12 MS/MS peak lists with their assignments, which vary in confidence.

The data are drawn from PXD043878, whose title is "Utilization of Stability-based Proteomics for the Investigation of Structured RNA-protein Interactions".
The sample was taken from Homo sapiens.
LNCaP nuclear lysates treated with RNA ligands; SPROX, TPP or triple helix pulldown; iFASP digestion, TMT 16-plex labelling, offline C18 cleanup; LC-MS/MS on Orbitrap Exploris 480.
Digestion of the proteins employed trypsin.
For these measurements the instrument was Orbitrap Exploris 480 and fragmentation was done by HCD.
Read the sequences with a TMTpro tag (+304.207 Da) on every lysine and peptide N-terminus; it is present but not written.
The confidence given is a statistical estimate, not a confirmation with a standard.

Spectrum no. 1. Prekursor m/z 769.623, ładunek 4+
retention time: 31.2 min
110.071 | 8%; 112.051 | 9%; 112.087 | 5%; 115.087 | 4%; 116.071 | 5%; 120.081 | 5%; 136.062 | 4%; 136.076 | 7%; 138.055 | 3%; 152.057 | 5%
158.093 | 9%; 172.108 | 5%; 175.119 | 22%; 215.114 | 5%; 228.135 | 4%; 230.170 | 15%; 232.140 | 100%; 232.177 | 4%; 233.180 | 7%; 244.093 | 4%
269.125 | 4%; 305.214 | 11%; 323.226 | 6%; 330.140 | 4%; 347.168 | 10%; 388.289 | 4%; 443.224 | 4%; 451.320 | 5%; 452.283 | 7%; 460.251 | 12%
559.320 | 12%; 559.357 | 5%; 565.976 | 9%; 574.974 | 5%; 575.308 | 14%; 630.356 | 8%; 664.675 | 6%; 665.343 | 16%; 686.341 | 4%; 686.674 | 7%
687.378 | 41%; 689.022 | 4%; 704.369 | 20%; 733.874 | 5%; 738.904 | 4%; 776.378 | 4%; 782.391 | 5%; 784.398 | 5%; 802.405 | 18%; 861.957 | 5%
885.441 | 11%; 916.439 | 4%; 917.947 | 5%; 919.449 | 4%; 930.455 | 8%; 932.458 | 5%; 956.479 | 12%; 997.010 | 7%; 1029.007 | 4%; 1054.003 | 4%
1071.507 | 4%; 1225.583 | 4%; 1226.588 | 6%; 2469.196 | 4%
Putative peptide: FHDKRDAEDAM(ox)DAM(ox)DGAVLDGR, very high
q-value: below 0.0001
Species: Homo sapiens
Measured neutral mass: 3074.463 Da
Order not shown by the fragments: H2-D3, K4-D9, A10-M14
Fragment assignments: y2 232.140 | y7 687.378 | y1 175.119 | b3 704.369 | y8 802.405 | y5 559.320 | y10-64 956.479 | y4 460.251 | whole tag 305.214 | y9-64 885.441 | y3 347.168 | y1-17 158.093 | H immonium 110.071 | y6 630.356 | b1 452.283 | b9^3+ 574.974 | y8-18 784.398 | F immonium 120.081 | R-17 immonium 112.087 | y2-17 215.114 | b9^2+ 861.957 | y4-17 443.224 | internal DGA 244.093 | y3-17 330.140 | internal GAV 228.135 | y11-64 1071.507

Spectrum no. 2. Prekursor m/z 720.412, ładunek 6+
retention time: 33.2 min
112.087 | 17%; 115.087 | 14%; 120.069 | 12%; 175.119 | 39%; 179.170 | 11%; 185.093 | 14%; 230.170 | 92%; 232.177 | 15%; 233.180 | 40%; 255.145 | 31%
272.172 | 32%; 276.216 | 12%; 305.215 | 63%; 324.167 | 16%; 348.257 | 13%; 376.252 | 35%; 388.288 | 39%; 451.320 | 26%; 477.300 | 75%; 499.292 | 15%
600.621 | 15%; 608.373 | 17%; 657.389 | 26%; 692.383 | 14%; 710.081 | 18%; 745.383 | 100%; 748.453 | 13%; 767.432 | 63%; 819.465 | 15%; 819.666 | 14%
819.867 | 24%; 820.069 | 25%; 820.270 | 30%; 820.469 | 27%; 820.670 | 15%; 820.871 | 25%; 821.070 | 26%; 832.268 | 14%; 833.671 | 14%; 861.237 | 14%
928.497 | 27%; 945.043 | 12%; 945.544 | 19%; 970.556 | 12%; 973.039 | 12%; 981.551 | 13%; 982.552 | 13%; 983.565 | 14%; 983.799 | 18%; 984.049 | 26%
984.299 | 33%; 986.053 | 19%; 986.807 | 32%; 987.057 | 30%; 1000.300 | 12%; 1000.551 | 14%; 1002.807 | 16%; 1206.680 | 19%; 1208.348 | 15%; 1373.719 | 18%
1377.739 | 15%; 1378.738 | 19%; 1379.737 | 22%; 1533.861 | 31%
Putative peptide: ATPM(ox)PSRPSTTPFIDKKPTSAKPSSTTPR, high
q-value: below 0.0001
Species: Homo sapiens
Measured neutral mass: 4316.428 Da
Order not shown by the fragments: P3-K17, P18-K22, P23-T27
Fragment assignments: y7 745.383 | b2 477.300 | whole tag 305.215 | y12^2+ 767.432 | y1 175.119 | b1 376.252 | y2 272.172 | y2-17 255.145 | y12 1533.861 | b4-64 657.389 | R-17 immonium 112.087 | a1 348.257

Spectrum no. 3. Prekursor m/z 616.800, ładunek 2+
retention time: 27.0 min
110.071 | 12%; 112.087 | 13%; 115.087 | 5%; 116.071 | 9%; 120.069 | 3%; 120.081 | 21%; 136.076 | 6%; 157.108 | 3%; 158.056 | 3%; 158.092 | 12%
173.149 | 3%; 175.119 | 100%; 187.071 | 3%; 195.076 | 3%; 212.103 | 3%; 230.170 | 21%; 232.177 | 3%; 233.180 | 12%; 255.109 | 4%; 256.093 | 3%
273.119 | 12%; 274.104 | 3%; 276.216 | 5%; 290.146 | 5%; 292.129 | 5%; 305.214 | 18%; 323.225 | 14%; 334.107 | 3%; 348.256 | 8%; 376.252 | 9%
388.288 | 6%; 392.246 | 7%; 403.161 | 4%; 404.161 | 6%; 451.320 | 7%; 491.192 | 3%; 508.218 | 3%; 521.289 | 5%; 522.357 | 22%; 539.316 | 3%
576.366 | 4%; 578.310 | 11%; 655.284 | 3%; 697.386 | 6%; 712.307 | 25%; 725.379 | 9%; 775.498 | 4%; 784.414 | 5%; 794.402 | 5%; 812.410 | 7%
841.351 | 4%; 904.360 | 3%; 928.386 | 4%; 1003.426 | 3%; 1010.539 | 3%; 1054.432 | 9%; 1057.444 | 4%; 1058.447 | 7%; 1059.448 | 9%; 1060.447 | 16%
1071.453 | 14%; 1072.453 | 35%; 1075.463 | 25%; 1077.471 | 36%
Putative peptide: SEGFSMDR, very high
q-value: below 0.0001
Species: Homo sapiens
Measured neutral mass: 1231.585 Da
Order not shown by the fragments: none
Fragment assignments: y1 175.119 | y6 712.307 | F immonium 120.081 | whole tag 305.214 | R-17 immonium 112.087 | y1-17 158.092 | y2-17 273.119 | b3 578.310 | b4 725.379 | b5 812.410 | b1 392.246 | a4 697.386 | y3-17 404.161 | b2 521.289 | y2 290.146 | b5-18 794.402 | internal GFS 292.129 | a5 784.414 | y7 841.351 | internal SMD 334.107 | y5 655.284 | y4 508.218 | y1-18 157.108 | y4-17 491.192

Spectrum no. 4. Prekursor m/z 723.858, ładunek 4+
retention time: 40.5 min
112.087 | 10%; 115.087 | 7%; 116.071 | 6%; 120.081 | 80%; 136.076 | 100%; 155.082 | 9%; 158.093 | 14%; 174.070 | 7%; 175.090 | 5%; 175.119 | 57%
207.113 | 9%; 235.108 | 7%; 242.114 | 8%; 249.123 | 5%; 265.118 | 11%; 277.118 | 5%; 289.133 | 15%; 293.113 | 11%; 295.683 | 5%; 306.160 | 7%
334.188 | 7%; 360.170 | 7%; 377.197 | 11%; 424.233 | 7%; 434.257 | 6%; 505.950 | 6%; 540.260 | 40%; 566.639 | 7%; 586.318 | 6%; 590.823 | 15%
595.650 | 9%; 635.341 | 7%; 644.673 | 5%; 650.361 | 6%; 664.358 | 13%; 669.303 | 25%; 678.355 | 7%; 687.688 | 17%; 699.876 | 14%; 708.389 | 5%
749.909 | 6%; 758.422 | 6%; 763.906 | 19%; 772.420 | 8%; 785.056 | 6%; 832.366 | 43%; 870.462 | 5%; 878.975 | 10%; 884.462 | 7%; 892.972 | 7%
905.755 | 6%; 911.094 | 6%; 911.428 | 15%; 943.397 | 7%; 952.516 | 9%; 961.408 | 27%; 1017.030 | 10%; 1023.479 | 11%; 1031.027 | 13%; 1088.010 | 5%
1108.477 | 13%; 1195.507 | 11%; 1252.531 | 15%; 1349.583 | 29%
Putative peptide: EREQPPRFAQPGSFEYEYAMR, very high
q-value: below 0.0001
Species: Homo sapiens
Measured neutral mass: 2891.403 Da
Order not shown by the fragments: E3-Q4, P5-A9
Fragment assignments: Y immonium 136.076 | F immonium 120.081 | y1 175.119 | y6 832.366 | y4 540.260 | y11 1349.583 | y7 961.408 | y5 669.303 | b10-17^2+ 763.906 | b15^3+ 687.688 | y10 1252.531 | y2-17 289.133 | b7-17^2+ 590.823 | b9-17^2+ 699.876 | y1-17 158.093 | y8 1108.477 | b8-17^2+ 664.358 | b15^2+ 1031.027 | y3 377.197 | y17^2+ 1023.479 | internal EY-28 265.118 | y9 1195.507 | internal EY 293.113 | R-17 immonium 112.087 | internal SF-28 207.113 | internal PG 155.082 | b13^3+ 595.650 | internal PGS 242.114 | b10^2+ 772.420 | y3-17 360.170 | internal SF 235.108 | b13-17^2+ 884.462 | b4^2+ 424.233 | b13^2+ 892.972 | y7-18 943.397 | b12^3+ 566.639 | y2 306.160 | b17^3+ 785.056 | b1 434.257 | internal FE 277.118 | b2^2+ 295.683 | internal FE-28 249.123 | b14^3+ 644.673 | b9^2+ 708.389

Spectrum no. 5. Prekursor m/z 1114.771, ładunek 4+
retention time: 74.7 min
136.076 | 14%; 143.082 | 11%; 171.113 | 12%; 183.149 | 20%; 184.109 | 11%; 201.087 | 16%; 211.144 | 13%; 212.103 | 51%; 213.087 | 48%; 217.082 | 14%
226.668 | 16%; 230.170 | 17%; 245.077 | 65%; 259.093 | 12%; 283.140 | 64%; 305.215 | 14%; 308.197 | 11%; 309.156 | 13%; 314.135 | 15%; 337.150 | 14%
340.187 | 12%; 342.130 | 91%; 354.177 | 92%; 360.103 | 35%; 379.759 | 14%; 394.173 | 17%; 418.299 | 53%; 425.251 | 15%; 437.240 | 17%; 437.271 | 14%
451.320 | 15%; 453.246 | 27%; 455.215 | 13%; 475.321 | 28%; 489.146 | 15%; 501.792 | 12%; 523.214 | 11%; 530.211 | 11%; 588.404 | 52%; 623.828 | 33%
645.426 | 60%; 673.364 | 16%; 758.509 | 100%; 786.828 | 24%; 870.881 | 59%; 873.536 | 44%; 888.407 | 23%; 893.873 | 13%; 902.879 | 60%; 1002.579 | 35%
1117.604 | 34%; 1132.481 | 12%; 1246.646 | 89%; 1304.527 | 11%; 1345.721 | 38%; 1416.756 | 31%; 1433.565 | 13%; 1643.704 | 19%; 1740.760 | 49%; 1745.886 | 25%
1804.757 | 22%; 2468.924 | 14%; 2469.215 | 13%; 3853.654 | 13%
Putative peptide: LGLGIDEDEVAAEEPNAAVPDEIPPLEGDEDASRM(ox)EEVD, high
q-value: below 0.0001
Species: Homo sapiens
Measured neutral mass: 4455.055 Da
Order not shown by the fragments: A12-E14, P15-I23, P24-D39
Fragment assignments: b5 758.509 | internal PNAA 354.177 | internal PDE 342.130 | b9 1246.646 | internal PNA 283.140 | b4 645.426 | y16^2+ 902.879 | y16-64^2+ 870.881 | b1 418.299 | b3 588.404 | y16-64 1740.760 | b6 873.536 | b10 1345.721 | internal DED 360.103 | b7 1002.579 | b8 1117.604 | b11 1416.756 | b2 475.321 | internal PNAAV 453.246 | b14 1745.886 | y8-64 888.407 | y16 1804.757 | y15-64 1643.704 | internal EIPP 437.240 | internal DEDE 489.146 | whole tag 305.215 | y13-64 1433.565 | internal PDEI 455.215 | y16-18^2+ 893.873 | y10-64 1132.481 | internal EIP 340.187 | internal IPP 308.197 | y12-64 1304.527

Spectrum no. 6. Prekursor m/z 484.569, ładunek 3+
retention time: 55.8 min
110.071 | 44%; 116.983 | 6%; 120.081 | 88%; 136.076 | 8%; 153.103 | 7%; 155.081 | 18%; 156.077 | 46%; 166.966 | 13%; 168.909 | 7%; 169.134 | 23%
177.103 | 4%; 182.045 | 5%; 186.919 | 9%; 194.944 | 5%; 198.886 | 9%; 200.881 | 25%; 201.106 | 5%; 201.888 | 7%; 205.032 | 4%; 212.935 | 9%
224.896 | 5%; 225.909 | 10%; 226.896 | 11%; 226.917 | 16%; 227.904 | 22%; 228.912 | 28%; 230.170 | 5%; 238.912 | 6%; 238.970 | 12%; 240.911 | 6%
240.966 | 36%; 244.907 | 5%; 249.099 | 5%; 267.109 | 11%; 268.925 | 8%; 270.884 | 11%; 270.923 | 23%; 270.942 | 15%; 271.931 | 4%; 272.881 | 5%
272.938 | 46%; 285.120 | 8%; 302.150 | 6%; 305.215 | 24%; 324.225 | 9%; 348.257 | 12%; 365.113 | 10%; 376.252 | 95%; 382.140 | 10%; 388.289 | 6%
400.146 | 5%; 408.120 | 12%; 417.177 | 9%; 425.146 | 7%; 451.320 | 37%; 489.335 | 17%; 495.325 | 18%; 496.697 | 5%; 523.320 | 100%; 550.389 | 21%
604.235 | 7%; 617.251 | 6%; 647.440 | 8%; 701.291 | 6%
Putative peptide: AFPMPGFDEH, very high
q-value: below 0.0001
Species: Homo sapiens
Measured neutral mass: 1450.685 Da
Order not shown by the fragments: P3-M4, G6-F7
Fragment assignments: b2 523.320 | b1 376.252 | F immonium 120.081 | y1 156.077 | H immonium 110.071 | whole tag 305.215 | a2 495.325 | internal PG 155.081 | a1 348.257 | y2-18 267.109 | y3-18 382.140 | internal PGFD 417.177 | y2 285.120 | y5 604.235 | internal PGF 302.150 | y6 701.291 | y3 400.146

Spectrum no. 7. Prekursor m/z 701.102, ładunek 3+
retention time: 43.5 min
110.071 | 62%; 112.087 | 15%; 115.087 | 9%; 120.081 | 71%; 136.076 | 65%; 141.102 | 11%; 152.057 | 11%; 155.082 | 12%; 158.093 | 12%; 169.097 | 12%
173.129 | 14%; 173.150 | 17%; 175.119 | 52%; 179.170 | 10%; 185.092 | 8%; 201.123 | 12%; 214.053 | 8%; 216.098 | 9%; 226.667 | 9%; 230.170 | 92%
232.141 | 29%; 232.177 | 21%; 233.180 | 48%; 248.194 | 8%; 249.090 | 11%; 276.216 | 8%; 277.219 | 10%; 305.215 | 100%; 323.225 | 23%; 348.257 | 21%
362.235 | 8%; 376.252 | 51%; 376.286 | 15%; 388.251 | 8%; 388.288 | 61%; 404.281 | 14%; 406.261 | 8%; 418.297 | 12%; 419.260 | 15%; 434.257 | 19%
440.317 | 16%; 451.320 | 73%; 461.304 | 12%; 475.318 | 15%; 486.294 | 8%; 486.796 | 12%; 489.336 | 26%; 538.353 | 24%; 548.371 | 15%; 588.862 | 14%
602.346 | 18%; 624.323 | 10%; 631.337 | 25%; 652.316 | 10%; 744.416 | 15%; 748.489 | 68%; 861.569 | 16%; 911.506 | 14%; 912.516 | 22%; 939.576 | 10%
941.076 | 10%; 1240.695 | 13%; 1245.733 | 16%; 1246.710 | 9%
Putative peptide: M(ox)QDIKLPLSK, high
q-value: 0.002
Species: Homo sapiens
Measured neutral mass: 2100.284 Da
Order not shown by the fragments: M1-K5, P7-L8
Fragment assignments: whole tag 305.215 | y1 451.320 | y4 748.489 | b3-64 631.337 | y2 538.353 | y5 861.569 | b4-64 744.416

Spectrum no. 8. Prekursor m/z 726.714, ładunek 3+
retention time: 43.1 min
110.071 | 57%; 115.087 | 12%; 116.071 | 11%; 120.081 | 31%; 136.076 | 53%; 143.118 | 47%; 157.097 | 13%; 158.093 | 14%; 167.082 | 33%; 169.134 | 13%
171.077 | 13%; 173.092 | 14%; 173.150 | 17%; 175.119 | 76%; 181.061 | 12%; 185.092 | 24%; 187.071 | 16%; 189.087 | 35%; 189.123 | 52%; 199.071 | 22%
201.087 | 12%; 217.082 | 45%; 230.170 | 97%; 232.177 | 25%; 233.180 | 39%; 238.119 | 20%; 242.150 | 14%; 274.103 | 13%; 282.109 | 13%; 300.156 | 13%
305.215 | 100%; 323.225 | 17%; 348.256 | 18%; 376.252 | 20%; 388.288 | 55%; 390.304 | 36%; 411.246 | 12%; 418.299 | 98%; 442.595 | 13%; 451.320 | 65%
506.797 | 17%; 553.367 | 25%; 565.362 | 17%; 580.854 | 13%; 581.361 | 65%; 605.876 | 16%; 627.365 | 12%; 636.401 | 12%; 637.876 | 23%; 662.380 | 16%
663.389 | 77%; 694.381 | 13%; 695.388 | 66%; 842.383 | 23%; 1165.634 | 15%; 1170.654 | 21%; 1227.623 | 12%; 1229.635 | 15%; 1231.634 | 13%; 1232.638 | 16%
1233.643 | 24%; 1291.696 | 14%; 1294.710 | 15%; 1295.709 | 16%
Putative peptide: IYM(ox)KNDPSAESEGL, high
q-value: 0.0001
Species: Homo sapiens
Measured neutral mass: 2177.120 Da
Order not shown by the fragments: M3-K4, P7-E12, G13-L14
Fragment assignments: whole tag 305.215 | b1 418.299 | b6^2+ 695.388 | b2 581.361 | Y immonium 136.076 | y2 189.123 | a1 390.304 | a2 553.367 | b5^2+ 637.876 | internal KND 662.380 | b4^2+ 580.854 | y3-18 300.156 | internal SEG 274.103

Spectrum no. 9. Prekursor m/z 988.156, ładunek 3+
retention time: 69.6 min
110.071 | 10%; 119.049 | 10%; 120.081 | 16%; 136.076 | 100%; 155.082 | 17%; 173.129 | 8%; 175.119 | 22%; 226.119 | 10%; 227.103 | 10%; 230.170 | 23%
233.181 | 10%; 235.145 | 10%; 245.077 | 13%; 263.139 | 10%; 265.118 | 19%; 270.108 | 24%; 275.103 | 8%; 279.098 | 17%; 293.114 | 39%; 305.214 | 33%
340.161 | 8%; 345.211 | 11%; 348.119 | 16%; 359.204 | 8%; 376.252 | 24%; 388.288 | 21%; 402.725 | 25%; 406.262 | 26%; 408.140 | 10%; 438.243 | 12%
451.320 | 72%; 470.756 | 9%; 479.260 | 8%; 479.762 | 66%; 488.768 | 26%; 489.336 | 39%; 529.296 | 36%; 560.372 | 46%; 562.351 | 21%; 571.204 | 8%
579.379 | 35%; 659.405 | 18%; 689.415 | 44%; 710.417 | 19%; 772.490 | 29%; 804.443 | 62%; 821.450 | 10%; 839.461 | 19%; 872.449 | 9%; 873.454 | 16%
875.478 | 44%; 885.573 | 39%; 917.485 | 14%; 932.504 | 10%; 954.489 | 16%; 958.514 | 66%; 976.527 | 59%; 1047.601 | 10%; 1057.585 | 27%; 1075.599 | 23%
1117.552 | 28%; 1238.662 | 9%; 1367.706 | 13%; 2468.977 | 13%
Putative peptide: ALAEDATVYEYDSIYDEMQK, very high
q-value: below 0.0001
Species: Homo sapiens
Measured neutral mass: 2961.446 Da
Order not shown by the fragments: Y11-I14
Fragment assignments: Y immonium 136.076 | y1 451.320 | b7-18 958.514 | b5 804.443 | b7 976.527 | b3 560.372 | b4 689.415 | b6 875.478 | internal YE 293.114 | b2 489.336 | y2 579.379 | whole tag 305.214 | y6 1117.552 | b8-18 1057.585 | b1 376.252 | b8 1075.599 | y2-17 562.351 | y3 710.417 | internal YE-28 265.118 | y4 839.461 | internal YD 279.098 | y5 954.489 | b10 1367.706 | internal ED 245.077 | internal VY 263.139 | internal EYD 408.140 | y4-18 821.450 | a8 1047.601 | internal VY-28 235.145 | b9 1238.662 | internal YEYD 571.204 | internal YE-18 275.103

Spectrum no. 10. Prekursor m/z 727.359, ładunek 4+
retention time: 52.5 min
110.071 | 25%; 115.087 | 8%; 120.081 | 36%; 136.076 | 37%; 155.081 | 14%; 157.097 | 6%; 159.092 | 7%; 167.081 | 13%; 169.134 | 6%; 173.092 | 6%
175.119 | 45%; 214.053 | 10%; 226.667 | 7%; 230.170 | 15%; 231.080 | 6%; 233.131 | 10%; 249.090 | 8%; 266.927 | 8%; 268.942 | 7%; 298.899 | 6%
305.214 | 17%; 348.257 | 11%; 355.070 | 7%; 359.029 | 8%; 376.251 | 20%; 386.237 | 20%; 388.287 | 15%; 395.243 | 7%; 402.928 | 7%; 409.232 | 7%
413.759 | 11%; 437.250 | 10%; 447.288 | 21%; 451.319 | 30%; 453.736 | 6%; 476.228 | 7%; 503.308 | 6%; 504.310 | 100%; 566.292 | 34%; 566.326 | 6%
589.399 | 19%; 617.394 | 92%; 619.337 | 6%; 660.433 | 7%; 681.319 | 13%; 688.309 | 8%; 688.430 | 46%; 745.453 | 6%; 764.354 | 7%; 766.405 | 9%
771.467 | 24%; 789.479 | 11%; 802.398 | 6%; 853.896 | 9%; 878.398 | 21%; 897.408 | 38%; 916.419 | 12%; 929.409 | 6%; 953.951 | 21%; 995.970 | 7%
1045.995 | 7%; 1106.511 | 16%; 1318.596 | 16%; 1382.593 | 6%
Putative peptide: AAGLATM(ox)ISTMRPDIDNM(ox)DEYVR, high; or AAGLATMISTM(ox)RPDIDNM(ox)DEYVR, very low
Localization is not certain.
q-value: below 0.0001
Species: Homo sapiens
Measured neutral mass: 2905.407 Da
Order not shown by the fragments: M7-I8, S9-R12, P13-M18, Y21-V22
Fragment assignments for the first candidate: b3 504.310 | b4 617.394 | b5 688.430 | y1 175.119 | y15-64^2+ 897.408 | Y immonium 136.076 | y4 566.292 | b6-18 771.467 | y7-64 878.398 | b2 447.288 | b1 376.251 | a4 589.399 | whole tag 305.214 | y9-64 1106.511 | y11-64 1318.596 | internal AT-18 155.081 | y5 681.319 | a1 348.257 | b6 789.479 | y3 437.250 | internal TM(ox) 249.090 | y6-64 764.354 | internal STMR 476.228 | a5 660.433 | internal AT 173.092 | internal TM(ox)-18 231.080 | y15^2+ 929.409 | y11 1382.593

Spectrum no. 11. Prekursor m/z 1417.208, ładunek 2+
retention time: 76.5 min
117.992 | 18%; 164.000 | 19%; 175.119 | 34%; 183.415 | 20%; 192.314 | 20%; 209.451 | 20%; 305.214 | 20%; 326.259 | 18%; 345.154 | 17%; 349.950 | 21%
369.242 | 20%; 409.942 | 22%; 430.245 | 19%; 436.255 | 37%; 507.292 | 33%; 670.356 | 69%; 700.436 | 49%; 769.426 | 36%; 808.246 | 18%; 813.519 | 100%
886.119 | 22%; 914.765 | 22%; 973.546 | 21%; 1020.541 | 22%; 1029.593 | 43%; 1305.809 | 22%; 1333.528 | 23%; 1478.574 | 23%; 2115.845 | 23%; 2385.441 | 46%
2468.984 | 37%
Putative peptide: MAYVVDLDDEYADTDIPTTLIR, high
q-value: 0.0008
Species: Homo sapiens
Measured neutral mass: 2832.401 Da
Order not shown by the fragments: V5-D13, T14-D15, P17-I21
Fragment assignments: y7 813.519 | b3 670.356 | y6 700.436 | y9 1029.593 | b1 436.255 | b4 769.426 | y1 175.119 | b2 507.292 | whole tag 305.214

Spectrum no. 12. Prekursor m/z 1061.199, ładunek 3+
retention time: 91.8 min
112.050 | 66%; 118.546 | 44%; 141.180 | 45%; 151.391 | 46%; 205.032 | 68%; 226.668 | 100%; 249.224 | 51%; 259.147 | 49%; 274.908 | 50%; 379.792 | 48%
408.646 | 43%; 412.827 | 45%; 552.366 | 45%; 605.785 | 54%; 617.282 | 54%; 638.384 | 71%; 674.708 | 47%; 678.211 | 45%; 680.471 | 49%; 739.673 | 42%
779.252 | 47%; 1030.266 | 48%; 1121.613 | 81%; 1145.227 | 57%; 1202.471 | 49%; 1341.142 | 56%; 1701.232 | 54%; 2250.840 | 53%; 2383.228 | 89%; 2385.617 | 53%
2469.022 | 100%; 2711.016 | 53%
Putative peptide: YGLPDSLAILSEMGEVTDGMMDTK, low
Measured neutral mass: 3180.575 Da
Fragment assignments: b8 1121.613 | b3 638.384 | y2 552.366